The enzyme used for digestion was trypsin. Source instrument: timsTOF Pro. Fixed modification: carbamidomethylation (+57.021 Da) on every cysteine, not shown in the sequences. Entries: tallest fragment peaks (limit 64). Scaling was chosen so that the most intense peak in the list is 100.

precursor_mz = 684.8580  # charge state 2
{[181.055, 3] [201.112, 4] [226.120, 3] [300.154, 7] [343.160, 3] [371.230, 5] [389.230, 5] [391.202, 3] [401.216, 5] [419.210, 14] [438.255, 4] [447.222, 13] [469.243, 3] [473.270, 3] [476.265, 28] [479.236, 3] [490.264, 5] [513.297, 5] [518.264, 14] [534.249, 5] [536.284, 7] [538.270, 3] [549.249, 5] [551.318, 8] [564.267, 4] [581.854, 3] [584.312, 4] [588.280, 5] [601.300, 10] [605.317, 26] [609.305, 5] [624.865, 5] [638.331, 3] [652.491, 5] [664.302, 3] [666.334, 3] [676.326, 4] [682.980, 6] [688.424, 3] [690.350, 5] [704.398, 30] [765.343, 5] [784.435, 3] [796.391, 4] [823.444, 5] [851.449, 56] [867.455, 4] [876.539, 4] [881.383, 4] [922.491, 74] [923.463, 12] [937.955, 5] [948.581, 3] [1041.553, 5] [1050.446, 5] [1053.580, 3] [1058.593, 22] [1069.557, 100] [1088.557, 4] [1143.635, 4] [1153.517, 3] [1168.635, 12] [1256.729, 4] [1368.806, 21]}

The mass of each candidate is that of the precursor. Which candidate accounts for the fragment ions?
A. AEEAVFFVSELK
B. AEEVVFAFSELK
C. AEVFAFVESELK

Pick C, AEVFAFVESELK. The counts of b and y ions that match are 2 for A, 2 for B and 9 for C.

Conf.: very strong
Peak identities:
- b3, 300.154
- y3-H2O, 371.230
- b4, 447.222
- y4, 476.265
- a5, 490.264
- b5, 518.264
- y5-NH3, 588.280
- y5, 605.317
- y7, 851.449
- y8, 922.491
- y9, 1069.557
- y10, 1168.635